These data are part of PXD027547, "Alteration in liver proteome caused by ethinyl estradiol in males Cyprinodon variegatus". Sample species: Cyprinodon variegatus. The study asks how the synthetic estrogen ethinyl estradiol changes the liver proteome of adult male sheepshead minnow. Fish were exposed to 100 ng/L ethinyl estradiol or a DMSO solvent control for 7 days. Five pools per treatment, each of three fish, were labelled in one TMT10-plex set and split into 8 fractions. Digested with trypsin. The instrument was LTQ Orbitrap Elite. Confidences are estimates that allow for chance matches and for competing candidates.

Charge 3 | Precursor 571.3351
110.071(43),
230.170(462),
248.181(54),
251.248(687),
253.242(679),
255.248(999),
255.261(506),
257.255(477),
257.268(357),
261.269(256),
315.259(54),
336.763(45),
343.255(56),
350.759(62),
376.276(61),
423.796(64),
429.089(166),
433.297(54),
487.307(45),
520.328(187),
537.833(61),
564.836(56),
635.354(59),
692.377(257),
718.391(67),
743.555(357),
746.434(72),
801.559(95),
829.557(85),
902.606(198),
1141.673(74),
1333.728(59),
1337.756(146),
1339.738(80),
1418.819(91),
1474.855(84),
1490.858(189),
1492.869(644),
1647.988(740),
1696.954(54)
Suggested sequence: [TMT6plex]-LK[TMT6plex]ETM[Oxidation]DSGK[TMT6plex]
Chance of being right: 0.90
Elemental formula: C65[13C]12H133N14[15N]3O23S
Bonds covered: 7 of 8
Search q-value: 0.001
Protein match: Adenylate kinase 2, mitochondrial (AK2, A0A3Q2DCP3)
Protein positions: 66-74
Assignments:
| m/z | ion |
|---|---|
| 230.170 | tag ion |
| 315.259 | a1 |
| 343.255 | b1 |
| 350.759 | b2^2 |
| 376.276 | y1 |
| 433.297 | y2 |
| 520.328 | y3 |
| 635.354 | y4 |
| 718.391 | y5-CH4SO |
| 801.559 | a3 |
| 829.557 | b3 |